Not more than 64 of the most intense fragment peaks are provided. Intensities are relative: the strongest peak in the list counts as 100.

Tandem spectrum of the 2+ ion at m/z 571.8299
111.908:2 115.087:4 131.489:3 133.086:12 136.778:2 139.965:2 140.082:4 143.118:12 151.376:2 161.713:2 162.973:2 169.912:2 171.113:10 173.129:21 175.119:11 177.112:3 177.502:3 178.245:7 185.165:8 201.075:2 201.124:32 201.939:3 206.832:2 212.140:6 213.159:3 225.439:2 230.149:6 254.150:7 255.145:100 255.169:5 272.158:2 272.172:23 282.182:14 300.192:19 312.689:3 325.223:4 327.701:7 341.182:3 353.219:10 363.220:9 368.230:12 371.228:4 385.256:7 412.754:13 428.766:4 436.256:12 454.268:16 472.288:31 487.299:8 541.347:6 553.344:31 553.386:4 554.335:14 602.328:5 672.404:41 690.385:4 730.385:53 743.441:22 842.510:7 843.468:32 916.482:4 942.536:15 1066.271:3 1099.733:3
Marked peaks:
ion	m/z
a2	173.129
y1	175.119
b2	201.124
b3-H2O	282.182
b3	300.192
y5	487.299
y6	602.328
y8	730.385
y9	843.468
y10	942.536
What it could be: {"SIVIGADAAGLR": "almost certain, 99%"}
PTMs: none; Formula: C49H87N15O16; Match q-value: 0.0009; From protein: Galactose-6-phosphate isomerase subunit LacA (lacA, Q97QL0); Protein positions: 2-13; Measured neutral mass: 1141.645 Da

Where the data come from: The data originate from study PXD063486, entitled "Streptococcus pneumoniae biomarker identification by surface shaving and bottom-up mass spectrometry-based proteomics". Organism(s): Streptococcus pneumoniae. Sample details: strain: CCUG 17113; material: intact cells (surface-shaved peptides); medium: Columbia agar with 5% horse blood; time: 18 h (stationary phase); extract: trypsin surface shaving; method: Orbitrap Fusion Lumos, DDA. Cleaved with trypsin.